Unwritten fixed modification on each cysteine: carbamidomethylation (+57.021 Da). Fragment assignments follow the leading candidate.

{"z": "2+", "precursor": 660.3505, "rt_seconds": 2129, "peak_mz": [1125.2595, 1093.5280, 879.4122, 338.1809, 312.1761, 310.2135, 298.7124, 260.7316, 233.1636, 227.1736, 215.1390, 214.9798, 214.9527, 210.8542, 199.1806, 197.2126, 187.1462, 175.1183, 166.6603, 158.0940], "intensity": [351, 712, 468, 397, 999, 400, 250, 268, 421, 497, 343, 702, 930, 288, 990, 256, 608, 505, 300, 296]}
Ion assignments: 175.1183 y1, 312.1761 y2, 879.4122 y7, 1093.5280 y9, 227.1736 b2, 158.0940 y1-NH3, 310.2135 b3-H2O, 199.1806 a2, 215.1390 int. IT
Peptide call: LITLTSTYDHR, 90%
Modified residues: none
Calculated mass: 1318.6881 Da
Error: -1.3 ppm
Cleavages seen: 4 of 10
Taxon: Mycobacterium tuberculosis
Observed mass: 1318.686 Da
Order not shown by the fragments: T3-L4, T5-D9

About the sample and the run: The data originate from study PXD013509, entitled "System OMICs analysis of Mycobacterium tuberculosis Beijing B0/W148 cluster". Taxon: Mycobacterium tuberculosis. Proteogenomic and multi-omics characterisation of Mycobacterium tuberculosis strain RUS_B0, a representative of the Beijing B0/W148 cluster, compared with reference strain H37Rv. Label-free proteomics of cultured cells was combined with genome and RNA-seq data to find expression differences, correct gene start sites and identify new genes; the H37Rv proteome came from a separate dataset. The sample: material: cells; medium: Middlebrook 7H9 with OADC; extract: whole-cell lysate, in-gel trypsin digest. Digestion: trypsin. Instrument for these spectra: Q Exactive.